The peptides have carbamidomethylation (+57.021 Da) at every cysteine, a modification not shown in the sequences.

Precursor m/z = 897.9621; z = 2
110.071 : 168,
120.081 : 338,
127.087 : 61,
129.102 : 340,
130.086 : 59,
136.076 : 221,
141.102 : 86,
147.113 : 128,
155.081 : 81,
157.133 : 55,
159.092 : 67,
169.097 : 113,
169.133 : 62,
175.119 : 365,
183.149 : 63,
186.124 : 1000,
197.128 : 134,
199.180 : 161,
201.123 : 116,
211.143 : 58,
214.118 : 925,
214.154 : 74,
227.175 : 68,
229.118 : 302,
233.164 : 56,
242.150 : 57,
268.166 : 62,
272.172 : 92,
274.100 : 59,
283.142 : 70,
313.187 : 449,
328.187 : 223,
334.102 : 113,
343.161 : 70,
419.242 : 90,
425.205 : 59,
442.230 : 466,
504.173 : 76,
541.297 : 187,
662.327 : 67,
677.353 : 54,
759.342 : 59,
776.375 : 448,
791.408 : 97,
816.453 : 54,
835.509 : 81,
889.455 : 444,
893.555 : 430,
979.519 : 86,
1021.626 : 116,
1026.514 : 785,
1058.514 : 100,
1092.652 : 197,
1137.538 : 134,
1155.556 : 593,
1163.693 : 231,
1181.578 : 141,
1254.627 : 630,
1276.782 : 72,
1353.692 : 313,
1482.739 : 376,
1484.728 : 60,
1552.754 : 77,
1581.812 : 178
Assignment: NVVEVVEHINNEMLR
Conf.: near certain
Explained intensity: 66%
Cleavages seen: 11 of 14
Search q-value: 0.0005
Measured neutral mass: 1793.910 Da
Residues whose order the peaks leave open: N1-V2, N11-E12, M13-L14
Peaks accounted for:
175.119 y1
419.242 y3
662.327 y5
776.375 y6
889.455 y7
1026.514 y8
1155.556 y9
1254.627 y10
1353.692 y11
677.353 y11²⁺
1482.739 y12
1581.812 y13
791.408 y13²⁺
214.118 b2
313.187 b3
442.230 b4
541.297 b5
759.342 y6-NH3
1137.538 y9-H2O
425.205 b4-NH3
186.124 a2
201.123 VE-CO internal
229.118 VE internal
328.187 VVE internal
110.071 imm H

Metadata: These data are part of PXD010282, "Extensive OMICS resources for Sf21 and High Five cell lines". Organisms in this study: Spodoptera frugiperda and Trichoplusia ni. The digest was prepared with trypsin. Where isotope peaks gave a fragment's charge, it was converted to its singly charged m/z.